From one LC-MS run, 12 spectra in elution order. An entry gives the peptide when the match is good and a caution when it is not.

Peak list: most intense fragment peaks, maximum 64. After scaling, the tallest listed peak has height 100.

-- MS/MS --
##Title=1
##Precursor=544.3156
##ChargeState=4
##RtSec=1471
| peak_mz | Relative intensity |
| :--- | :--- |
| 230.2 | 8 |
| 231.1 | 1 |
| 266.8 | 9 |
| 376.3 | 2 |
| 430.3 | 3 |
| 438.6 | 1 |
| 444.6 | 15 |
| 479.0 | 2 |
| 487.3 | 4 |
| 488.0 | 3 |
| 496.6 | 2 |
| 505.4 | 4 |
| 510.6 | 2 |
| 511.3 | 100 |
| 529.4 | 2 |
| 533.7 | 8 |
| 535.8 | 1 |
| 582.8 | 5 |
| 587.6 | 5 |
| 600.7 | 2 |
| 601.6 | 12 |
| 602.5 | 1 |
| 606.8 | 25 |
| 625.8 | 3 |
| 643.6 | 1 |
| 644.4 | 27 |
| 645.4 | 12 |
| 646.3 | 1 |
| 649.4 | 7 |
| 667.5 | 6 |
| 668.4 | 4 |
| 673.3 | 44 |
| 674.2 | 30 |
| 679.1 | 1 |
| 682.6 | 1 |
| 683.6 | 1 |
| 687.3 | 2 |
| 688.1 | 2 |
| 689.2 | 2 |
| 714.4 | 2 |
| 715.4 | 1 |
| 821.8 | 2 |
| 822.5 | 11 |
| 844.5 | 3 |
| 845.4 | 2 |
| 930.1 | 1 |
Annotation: {"376.3": "y1 +K[TMT6plex]", "266.8": "y2^2 +R", "444.6": "y8^3", "430.3": "b2 +[TMT6plex]-AE", "529.4": "b3 +V", "644.4": "b4 +D", "844.5": "b6 +AE", "601.6": "b7^2 +K[TMT6plex]", "511.3": "y10^3 or b3-H2O", "645.4": "b4 iso1", "845.4": "b6 iso1"}
Matches:
1) [TMT6plex]-AEVDAEK[TMT6plex]PGATDRK[TMT6plex]	high

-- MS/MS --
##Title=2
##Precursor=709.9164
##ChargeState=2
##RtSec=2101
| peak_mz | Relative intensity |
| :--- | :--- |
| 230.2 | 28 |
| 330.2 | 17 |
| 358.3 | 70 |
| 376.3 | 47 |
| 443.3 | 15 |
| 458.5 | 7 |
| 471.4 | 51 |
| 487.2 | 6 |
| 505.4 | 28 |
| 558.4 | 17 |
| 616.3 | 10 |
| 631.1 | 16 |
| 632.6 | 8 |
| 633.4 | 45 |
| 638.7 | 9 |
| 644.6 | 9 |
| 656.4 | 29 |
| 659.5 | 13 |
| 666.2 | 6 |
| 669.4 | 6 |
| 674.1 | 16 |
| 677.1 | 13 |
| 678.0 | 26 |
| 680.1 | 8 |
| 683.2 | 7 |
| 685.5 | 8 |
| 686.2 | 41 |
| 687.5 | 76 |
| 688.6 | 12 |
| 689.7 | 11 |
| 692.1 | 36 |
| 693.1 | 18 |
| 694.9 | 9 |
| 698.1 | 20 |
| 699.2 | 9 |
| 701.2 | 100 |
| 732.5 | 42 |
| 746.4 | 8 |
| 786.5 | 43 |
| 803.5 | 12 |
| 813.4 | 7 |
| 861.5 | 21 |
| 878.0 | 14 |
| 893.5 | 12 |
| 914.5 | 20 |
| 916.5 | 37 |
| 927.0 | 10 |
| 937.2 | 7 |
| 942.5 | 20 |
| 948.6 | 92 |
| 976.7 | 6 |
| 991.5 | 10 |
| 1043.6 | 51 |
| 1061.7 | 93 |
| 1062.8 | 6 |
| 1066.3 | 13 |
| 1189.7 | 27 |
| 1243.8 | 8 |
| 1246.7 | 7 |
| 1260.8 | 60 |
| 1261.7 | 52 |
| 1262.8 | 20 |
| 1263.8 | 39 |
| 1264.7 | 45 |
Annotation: {"376.3": "y1 +K[TMT6plex]", "505.4": "y2 +E", "633.4": "y3 +Q", "732.5": "y4 +V", "861.5": "y5 +E", "948.6": "y6 +S", "1061.7": "y7 +I", "358.3": "b1 +[TMT6plex]-Q", "471.4": "b2 +I", "558.4": "b3 +S", "687.5": "b4 +E", "786.5": "b5 +V", "914.5": "b6 +Q", "1043.6": "b7 +E", "487.2": "y2-H2O", "616.3": "y3-NH3", "669.4": "b4-H2O", "330.2": "a1", "443.3": "a2", "701.2": "parent-H2O^2", "688.6": "b4 iso1", "1062.8": "y7 iso1"}
Matches:
1) [TMT6plex]-QISEVQEK[TMT6plex]	high

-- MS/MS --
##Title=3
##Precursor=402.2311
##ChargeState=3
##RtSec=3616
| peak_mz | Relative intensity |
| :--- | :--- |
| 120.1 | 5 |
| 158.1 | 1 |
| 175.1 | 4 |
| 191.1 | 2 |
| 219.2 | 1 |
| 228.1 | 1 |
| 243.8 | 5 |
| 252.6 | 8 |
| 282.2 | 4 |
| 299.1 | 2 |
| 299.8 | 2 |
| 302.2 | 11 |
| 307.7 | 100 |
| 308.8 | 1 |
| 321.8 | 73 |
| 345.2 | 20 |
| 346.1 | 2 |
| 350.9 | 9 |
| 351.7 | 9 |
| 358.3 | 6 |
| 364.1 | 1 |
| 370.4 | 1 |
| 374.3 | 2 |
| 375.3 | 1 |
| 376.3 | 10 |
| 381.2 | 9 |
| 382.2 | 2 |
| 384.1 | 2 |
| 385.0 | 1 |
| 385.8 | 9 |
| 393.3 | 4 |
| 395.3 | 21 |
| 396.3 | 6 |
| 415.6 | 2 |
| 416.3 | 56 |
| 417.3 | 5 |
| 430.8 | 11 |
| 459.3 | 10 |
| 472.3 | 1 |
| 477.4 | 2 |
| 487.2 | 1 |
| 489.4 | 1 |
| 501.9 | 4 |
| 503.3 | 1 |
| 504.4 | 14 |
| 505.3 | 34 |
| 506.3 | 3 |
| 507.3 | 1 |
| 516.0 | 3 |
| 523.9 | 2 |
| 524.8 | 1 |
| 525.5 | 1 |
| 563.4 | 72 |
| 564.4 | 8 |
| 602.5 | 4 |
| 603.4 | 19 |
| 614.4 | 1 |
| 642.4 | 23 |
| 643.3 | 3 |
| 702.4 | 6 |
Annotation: {"175.1": "y1 +R", "345.2": "y3 +GI", "416.3": "y4 +A", "563.4": "y5 +F", "282.2": "y5^2", "350.9": "y6^2 +H", "358.3": "b1 +[TMT6plex]-Q", "505.3": "b2 +F", "642.4": "b3 +H", "321.8": "b3^2", "395.3": "b4^2 +F", "430.8": "b5^2 +A", "459.3": "b6^2 +G", "516.0": "b7^2 +I", "477.4": "a2", "120.1": "immonium F", "417.3": "y4 iso1", "506.3": "b2 iso1", "564.4": "y5 iso1", "643.3": "b3 iso1"}
Matches:
1) [TMT6plex]-QFHFAGIR	high

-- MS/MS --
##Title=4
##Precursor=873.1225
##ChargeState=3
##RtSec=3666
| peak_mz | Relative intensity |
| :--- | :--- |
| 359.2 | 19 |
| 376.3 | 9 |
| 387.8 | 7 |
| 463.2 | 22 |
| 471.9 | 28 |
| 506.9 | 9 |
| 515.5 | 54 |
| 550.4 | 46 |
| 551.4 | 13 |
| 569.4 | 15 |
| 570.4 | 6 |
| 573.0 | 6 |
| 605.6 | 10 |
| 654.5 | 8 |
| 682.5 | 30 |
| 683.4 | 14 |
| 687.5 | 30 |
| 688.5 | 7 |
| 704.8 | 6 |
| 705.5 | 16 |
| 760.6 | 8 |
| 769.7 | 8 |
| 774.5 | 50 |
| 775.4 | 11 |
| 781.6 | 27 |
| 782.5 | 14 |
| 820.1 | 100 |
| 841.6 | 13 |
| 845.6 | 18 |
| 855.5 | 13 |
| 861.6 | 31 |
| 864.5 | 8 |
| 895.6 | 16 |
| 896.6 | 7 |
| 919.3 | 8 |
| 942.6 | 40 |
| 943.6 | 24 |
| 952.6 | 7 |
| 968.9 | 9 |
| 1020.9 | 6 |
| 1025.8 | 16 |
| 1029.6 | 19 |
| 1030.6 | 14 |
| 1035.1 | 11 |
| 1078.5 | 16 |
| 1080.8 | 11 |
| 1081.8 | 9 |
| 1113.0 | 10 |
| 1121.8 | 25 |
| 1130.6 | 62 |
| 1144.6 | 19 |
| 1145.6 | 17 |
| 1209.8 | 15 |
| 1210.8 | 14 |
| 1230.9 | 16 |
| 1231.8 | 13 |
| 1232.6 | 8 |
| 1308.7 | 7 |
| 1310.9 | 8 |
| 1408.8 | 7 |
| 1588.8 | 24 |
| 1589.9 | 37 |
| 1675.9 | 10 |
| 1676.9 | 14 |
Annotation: {"376.3": "y1 +K[TMT6plex]", "550.4": "y3 +SS", "687.5": "y4 +H", "774.5": "y5 +S", "387.8": "y5^2", "845.6": "y6 +A", "942.6": "y7 +P", "471.9": "y7^2", "1029.6": "y8 +S", "515.5": "y8^2", "1144.6": "y9 +D", "573.0": "y9^2", "1408.8": "y11 +TY", "704.8": "y11^2", "769.7": "y12^2 +E", "861.6": "y14^2 +GQ", "919.3": "y15^2 +N", "968.9": "y16^2 +V", "359.2": "b1 +[TMT6plex]-E", "569.4": "b3 +PI", "682.5": "b4 +I", "781.6": "b5 +V", "895.6": "b6 +N", "952.6": "b7 +G", "1080.8": "b8 +Q", "1209.8": "b9 +E", "605.6": "b9^2", "1310.9": "b10 +T", "1588.8": "b12 +YD", "1675.9": "b13 +S", "1078.5": "b18^2", "1121.8": "b19^2 +S", "760.6": "y12-H2O^2", "654.5": "y10^2 or a4", "551.4": "y3 iso1", "570.4": "b3 iso1", "683.4": "b4 iso1", "688.5": "y4 iso1", "775.4": "y5 iso1", "782.5": "b5 iso1", "896.6": "b6 iso1", "943.6": "y7 iso1", "1030.6": "y8 iso1", "1145.6": "y9 iso1", "1210.8": "b9 iso1"}
Matches:
1) [TMT6plex]-EPIIVNGQETYDSPASHSSK[TMT6plex]	high

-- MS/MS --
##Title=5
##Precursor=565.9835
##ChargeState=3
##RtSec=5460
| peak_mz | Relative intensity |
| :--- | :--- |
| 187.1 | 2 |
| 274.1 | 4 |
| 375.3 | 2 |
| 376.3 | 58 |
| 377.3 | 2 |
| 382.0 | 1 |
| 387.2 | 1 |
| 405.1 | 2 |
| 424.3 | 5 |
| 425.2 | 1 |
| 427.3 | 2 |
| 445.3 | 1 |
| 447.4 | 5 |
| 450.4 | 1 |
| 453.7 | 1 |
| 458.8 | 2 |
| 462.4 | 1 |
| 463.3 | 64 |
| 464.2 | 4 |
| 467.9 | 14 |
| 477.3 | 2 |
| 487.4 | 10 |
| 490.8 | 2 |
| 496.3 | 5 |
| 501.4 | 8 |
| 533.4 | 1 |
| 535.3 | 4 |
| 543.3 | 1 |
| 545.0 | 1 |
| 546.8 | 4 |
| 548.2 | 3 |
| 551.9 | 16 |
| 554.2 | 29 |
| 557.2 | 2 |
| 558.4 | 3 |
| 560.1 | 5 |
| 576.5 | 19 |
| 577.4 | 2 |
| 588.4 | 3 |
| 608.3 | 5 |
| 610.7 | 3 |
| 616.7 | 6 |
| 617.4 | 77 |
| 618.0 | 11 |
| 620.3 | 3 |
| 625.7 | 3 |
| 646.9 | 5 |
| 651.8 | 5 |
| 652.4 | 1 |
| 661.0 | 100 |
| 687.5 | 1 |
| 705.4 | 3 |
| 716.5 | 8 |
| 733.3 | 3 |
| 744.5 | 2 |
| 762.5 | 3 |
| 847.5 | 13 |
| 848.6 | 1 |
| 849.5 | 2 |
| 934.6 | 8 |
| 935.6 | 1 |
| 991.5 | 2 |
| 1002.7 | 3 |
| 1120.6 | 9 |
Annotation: {"376.3": "y1 +K[TMT6plex]", "463.3": "y2 +S", "576.5": "y3 +L", "762.5": "y5 +GE", "849.5": "y6 +S", "490.8": "y7^2 +M", "501.4": "b3 +[TMT6plex]-GTL", "588.4": "b4 +S", "716.5": "b5 +Q", "847.5": "b6 +M", "424.3": "b6^2", "934.6": "b7 +S", "467.9": "b7^2", "991.5": "b8 +G", "496.3": "b8^2", "1120.6": "b9 +E", "617.4": "b10^2 +L", "661.0": "b11^2 +S", "558.4": "y3-H2O", "458.8": "b7-H2O^2", "487.4": "b8-H2O^2", "551.9": "b9-H2O^2", "608.3": "b10-H2O^2", "377.3": "y1 iso1", "464.2": "y2 iso1", "577.4": "y3 iso1", "848.6": "b6 iso1", "935.6": "b7 iso1"}
Matches:
1) [TMT6plex]-GTLSQMSGELSK[TMT6plex]	high

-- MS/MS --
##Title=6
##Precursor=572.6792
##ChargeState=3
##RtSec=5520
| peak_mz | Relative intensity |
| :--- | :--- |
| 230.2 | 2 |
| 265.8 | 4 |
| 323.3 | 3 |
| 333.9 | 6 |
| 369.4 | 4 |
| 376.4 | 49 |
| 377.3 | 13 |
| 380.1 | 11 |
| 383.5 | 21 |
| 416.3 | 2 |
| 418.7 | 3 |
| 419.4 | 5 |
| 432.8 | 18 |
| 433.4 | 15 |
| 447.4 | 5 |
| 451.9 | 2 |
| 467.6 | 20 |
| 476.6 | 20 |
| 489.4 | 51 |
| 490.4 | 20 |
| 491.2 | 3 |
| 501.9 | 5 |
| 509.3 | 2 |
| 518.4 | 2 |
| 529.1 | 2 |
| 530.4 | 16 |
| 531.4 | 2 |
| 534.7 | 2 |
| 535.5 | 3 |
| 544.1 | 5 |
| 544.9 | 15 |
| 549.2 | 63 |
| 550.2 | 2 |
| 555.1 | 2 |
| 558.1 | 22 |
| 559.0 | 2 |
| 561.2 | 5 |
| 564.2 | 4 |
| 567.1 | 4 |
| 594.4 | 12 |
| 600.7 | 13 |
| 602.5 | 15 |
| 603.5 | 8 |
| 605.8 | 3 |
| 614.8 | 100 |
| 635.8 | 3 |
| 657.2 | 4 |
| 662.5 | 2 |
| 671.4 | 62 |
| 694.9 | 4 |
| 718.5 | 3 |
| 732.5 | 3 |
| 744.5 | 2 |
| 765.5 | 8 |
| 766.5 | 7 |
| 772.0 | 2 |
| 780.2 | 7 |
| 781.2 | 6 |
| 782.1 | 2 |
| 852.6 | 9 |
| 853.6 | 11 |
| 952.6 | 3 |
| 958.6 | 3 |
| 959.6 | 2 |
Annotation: {"376.4": "y1 +K[TMT6plex]", "489.4": "y2 +L", "602.5": "y3 +L", "852.6": "y5 +SY", "432.8": "b6^2", "558.1": "b8^2 +SY", "614.8": "b9^2 +L", "671.4": "b10^2 +L", "383.5": "b5^2 or y4^2", "476.6": "y6^2 or b7^2", "377.3": "y1 iso1", "490.4": "y2 iso1"}
Matches:
1) [TMT6plex]-NHGQVVSYLLK[TMT6plex]	high

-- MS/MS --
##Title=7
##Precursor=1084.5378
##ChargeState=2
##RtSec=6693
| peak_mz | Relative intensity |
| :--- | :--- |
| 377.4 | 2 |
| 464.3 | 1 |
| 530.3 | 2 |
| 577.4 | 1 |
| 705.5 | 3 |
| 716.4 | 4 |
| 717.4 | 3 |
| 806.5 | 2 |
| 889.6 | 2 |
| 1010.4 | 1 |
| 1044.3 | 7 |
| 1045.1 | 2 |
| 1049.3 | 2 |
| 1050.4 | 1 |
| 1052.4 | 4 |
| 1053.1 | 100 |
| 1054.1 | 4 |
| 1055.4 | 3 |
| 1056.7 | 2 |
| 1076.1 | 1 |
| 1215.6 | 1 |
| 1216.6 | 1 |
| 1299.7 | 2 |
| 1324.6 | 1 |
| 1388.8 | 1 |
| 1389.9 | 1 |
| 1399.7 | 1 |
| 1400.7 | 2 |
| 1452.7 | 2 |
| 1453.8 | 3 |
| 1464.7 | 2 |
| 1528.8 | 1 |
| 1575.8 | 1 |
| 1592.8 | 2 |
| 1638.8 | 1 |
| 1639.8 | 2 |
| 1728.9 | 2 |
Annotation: {"530.3": "y5", "716.4": "y7 +GE", "705.5": "b4", "1452.7": "b10", "1638.8": "b12 +GE"}
Matches:
1) [TMT6plex]-FSIQTM[Oxidation]C[Carbamidomethyl]PIEGEGNIAR	fairly high

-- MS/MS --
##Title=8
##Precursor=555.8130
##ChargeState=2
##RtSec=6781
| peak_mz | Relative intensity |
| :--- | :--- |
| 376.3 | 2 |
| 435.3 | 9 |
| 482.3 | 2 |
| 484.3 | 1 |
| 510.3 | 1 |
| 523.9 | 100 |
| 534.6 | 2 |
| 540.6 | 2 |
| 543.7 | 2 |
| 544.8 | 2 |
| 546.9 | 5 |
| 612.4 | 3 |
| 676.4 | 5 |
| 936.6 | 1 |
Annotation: {"435.3": "y3 +FLR", "676.4": "b4", "936.6": "b6 +FL", "546.9": "parent-H2O^2"}
Matches:
1) [TMT6plex]-M[Oxidation]LADFLR	medium
2) [TMT6plex]-M[Oxidation]IADFLR	very low
Leucine and isoleucine cannot be told apart here.

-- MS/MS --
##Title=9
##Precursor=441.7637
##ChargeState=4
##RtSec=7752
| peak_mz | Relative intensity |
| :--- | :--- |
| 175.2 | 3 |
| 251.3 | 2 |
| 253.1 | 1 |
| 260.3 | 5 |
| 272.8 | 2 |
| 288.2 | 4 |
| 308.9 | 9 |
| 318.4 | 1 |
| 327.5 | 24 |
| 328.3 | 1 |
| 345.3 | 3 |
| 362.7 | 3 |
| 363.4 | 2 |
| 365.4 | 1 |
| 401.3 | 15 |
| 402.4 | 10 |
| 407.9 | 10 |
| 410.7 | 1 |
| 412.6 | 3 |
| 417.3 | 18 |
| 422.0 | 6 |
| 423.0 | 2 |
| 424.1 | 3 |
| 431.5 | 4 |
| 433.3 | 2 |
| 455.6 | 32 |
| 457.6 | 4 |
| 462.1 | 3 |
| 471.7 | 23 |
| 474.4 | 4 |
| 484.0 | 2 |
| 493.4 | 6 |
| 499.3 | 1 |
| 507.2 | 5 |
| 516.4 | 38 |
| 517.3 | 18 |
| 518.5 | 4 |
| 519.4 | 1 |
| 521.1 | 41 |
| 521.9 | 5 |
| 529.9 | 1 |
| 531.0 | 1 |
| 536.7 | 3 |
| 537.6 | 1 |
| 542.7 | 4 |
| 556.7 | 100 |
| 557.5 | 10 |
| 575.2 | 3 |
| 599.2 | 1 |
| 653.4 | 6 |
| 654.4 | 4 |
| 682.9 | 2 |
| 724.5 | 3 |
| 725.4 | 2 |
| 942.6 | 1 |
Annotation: {"175.2": "y1 +R", "288.2": "y2 +I", "401.3": "y3 +L", "516.4": "y4 +D", "653.4": "y5 +H", "327.5": "y5^2", "724.5": "y6 +A", "362.7": "y6^2", "412.6": "y7^2 +V", "575.2": "y10^2 +LLV", "345.3": "b1 +[TMT6plex]-D", "308.9": "b3^2 +RD", "471.7": "b6^2 +LLV", "521.1": "b7^2 +V", "556.7": "b8^2 +A", "417.3": "b9^3 +H", "455.6": "b10^3 +D", "517.3": "y4 iso1"}
Matches:
1) [TMT6plex]-DRDLLVVAHDLIR	high

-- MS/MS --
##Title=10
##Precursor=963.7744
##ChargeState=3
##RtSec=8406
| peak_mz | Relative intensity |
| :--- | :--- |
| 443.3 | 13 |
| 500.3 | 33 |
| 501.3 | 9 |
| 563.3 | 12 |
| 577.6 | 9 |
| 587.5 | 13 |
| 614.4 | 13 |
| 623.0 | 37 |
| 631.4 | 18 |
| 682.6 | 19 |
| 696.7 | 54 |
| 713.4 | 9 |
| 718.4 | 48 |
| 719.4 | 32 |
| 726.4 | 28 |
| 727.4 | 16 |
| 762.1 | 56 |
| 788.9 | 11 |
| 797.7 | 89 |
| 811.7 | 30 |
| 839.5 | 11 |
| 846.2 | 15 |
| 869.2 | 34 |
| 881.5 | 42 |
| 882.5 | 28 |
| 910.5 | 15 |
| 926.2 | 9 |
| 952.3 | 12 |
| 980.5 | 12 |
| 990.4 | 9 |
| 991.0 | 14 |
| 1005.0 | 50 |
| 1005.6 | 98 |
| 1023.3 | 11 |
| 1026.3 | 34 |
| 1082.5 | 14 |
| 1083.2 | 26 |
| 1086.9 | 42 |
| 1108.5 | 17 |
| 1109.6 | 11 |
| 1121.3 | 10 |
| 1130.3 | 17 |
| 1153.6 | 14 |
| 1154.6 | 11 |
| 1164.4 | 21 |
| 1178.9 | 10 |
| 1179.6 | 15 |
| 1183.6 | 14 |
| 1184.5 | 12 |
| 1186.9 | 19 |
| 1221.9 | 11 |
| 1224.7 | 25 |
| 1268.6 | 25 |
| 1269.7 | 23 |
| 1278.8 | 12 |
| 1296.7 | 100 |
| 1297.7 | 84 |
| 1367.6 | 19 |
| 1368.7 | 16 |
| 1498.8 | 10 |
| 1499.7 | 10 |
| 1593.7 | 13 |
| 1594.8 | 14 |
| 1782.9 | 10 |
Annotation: {"443.3": "y4", "500.3": "y5 +G", "631.4": "y6 +M", "718.4": "y7 +S", "881.5": "y8 +Y", "980.5": "y9 +V", "1108.5": "y10 +Q", "1367.6": "y12 +C[Carbamidomethyl]V", "1593.7": "y14 +PE", "797.7": "y14^2", "1183.6": "b8", "1296.7": "b9 +L", "762.1": "b11^2 +PE", "1086.9": "b16^2", "1130.3": "b17^2 +S", "614.4": "y6-NH3", "1121.3": "b17-H2O^2", "1268.6": "a9", "501.3": "y5 iso1", "1109.6": "y10 iso1", "1184.5": "b8 iso1", "1297.7": "b9 iso1", "1368.7": "y12 iso1", "1594.8": "y14 iso1"}
Matches:
1) [TMT6plex]-C[Carbamidomethyl]TVEYGEDLPEC[Carbamidomethyl]VQVYSMGGPNR	high

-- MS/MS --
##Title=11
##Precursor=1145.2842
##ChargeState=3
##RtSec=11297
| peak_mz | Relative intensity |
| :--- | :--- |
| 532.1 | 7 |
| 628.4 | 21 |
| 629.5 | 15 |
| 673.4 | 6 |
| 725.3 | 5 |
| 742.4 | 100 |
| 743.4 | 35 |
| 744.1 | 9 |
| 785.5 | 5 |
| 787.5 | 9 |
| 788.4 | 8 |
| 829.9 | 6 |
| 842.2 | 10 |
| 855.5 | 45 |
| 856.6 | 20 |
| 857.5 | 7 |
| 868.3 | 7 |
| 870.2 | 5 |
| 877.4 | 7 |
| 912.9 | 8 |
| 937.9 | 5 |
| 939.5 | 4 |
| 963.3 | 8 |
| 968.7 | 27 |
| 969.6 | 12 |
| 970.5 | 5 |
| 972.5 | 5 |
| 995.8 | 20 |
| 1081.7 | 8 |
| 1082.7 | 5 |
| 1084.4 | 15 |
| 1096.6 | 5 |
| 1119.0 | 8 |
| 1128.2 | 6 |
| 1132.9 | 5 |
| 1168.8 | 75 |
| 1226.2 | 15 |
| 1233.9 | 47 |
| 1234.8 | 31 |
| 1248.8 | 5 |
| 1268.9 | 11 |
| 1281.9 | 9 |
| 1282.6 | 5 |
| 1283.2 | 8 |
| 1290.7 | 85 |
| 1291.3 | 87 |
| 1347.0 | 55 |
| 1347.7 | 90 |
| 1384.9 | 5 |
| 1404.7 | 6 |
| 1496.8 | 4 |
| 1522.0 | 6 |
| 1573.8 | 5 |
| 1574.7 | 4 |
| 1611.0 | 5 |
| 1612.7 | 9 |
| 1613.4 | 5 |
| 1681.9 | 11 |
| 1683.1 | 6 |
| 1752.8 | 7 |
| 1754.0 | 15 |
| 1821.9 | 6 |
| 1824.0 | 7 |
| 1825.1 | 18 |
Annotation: {"628.4": "y6", "742.4": "y7 +N", "855.5": "y8 +L", "968.7": "y9 +L", "1081.7": "y10 +L", "673.4": "b4", "787.5": "b5 +N", "1084.4": "b19^2", "1233.9": "b22^2 +SVL", "1290.7": "b23^2 +L", "1347.0": "b24^2 +L", "725.3": "y7-NH3", "912.9": "y18^2 or b16^2", "1681.9": "b14 or y16", "743.4": "y7 iso1", "969.6": "y9 iso1", "1082.7": "y10 iso1"}
Matches:
1) [TMT6plex]-SVAWNPSPAVC[Carbamidomethyl]LVAAAVEDSVLLLNPALGDR	fairly high

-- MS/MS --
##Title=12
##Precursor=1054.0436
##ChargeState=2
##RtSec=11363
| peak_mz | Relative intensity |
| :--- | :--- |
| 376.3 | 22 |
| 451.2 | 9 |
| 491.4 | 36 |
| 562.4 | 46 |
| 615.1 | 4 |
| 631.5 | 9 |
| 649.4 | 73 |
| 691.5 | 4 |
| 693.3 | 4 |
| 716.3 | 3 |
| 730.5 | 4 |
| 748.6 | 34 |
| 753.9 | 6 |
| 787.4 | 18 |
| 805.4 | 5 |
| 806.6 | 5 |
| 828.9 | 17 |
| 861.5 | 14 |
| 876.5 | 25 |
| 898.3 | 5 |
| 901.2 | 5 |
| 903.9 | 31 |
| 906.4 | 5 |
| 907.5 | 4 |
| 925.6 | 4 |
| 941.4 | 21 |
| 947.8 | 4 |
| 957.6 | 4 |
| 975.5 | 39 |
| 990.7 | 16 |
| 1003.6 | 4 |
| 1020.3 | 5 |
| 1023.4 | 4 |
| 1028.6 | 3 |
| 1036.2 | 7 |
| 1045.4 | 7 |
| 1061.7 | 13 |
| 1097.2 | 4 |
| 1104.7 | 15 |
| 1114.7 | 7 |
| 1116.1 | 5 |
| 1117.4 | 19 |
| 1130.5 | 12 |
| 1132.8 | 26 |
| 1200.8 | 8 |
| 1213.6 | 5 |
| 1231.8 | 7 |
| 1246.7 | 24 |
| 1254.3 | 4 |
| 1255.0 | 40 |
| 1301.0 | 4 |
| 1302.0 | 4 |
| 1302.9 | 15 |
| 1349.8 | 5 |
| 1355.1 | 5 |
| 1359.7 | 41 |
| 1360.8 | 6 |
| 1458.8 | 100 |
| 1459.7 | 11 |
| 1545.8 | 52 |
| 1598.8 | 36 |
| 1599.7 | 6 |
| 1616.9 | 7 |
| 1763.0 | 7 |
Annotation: {"376.3": "y1 +K[TMT6plex]", "491.4": "y2 +D", "562.4": "y3 +A", "649.4": "y4 +S", "748.6": "y5 +V", "861.5": "y6 +L", "990.7": "y7 +E", "1061.7": "y8 +A", "1132.8": "y9 +A", "1231.8": "y10 +V", "1302.9": "y11 +A", "805.4": "b8", "876.5": "b9 +A", "975.5": "b10 +V", "1117.4": "b12 +AA", "1246.7": "b13 +E", "1359.7": "b14 +L", "1458.8": "b15 +V", "1545.8": "b16 +S", "1616.9": "b17 +A", "631.5": "y4-H2O", "730.5": "y5-H2O", "1114.7": "y9-H2O", "716.3": "b7-H2O", "787.4": "b8-H2O", "957.6": "b10-H2O", "1028.6": "b11-H2O", "1598.8": "b17-H2O", "1360.8": "b14 iso1", "1459.7": "b15 iso1", "1599.7": "b17-H2O iso1"}
Matches:
1) [Acetyl]-AMESTATAAVAAELVSADK[TMT6plex]	high

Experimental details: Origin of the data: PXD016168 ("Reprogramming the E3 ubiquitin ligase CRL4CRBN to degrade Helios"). Biological source: Homo sapiens. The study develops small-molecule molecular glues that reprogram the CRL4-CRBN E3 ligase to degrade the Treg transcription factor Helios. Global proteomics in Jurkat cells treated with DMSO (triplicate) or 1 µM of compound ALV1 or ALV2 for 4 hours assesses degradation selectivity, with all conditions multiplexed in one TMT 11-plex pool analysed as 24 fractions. Conditions of this sample: run type: fraction series; strain: Jurkat; material: cells; health: T-cell acute lymphoblastic leukemia cell line; time: 4 hours; tmt channels: vehicle (DMSO) x3, ALV1 1 µM, ALV2 1 µM; fraction: 15. For digestion, trypsin was used. For these measurements the instrument was Orbitrap Fusion Lumos and fragmentation was done by CID. Fragment tolerance: 0.5 m/z.